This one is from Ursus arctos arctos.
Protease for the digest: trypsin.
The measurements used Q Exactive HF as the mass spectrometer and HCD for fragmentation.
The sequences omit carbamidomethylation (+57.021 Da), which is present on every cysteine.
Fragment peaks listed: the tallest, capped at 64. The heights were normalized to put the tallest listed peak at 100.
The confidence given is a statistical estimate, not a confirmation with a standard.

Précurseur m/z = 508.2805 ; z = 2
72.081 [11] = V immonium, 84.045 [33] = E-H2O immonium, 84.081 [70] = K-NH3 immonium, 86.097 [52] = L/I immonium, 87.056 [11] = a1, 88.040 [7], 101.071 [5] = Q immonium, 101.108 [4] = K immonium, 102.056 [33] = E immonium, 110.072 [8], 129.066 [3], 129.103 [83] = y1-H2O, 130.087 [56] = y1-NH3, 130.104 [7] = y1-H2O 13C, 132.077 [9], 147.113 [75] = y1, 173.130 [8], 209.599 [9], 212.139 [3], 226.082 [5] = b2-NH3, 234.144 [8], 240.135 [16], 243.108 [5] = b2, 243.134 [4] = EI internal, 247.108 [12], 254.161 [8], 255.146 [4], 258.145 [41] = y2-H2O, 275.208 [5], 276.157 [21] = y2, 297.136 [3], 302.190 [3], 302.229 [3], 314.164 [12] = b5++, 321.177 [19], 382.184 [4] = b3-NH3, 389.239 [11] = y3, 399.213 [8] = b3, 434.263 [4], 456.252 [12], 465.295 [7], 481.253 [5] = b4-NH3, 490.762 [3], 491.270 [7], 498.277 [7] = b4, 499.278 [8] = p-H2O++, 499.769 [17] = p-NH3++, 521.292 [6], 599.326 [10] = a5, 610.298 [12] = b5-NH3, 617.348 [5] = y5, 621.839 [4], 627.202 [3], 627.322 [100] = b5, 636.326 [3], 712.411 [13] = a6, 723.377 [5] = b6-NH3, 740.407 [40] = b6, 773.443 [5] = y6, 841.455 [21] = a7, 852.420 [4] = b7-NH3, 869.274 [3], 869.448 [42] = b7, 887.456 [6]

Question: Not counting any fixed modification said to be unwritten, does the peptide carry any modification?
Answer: None.

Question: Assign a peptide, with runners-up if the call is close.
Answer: NQRVEIEK (almost certain)

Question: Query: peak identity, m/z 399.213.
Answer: m/z 399.213 represents b3, namely the first 3 residues (NQR), charge 1+.